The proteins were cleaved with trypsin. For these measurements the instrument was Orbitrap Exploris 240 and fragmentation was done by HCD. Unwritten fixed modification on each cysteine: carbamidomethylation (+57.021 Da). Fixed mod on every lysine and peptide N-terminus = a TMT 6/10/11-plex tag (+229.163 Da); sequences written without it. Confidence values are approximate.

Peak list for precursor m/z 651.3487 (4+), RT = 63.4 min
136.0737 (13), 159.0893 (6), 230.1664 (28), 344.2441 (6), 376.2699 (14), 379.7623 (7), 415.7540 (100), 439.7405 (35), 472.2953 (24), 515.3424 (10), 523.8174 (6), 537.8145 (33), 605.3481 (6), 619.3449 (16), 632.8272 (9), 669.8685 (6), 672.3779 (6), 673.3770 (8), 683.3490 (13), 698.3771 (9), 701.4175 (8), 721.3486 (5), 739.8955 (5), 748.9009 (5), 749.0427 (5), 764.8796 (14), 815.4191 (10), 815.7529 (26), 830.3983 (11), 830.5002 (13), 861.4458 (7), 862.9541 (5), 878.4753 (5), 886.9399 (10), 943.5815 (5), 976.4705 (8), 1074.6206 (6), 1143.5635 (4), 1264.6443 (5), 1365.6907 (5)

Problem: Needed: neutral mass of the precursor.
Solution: It is 2601.366 Da, since (m/z − 1.00728) × 4 gives that value.

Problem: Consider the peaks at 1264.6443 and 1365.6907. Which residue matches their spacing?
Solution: The difference is 101.0464, which corresponds to threonine (T), residue mass 101.0477.

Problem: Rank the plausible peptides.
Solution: KGADIMYTGTLDCWRK
Match probability: 99%
Close rivals: -

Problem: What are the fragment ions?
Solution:
b4 2+	415.75
y4 2+	439.74
b6 2+	537.81
tag ion	230.17
b5 2+	472.30
b7 2+	619.34
y10 2+	764.88
y1	376.27
imm(Y)	136.07
y9 2+	683.35
b4	830.50
y11 2+	830.40
y2-NH3	515.34
y12 2+	886.94
b9 2+	698.38
y8 2+	632.83
y3-NH3	701.42
y5-NH3	976.47
y4-NH3	861.45
b8 2+	669.87
b6	1074.62
imm(W)	159.09
b10 2+	748.90
b5	943.58
y4	878.48
y9	1365.69
b12 2+	862.95
b10-H2O 2+	739.90
y8	1264.64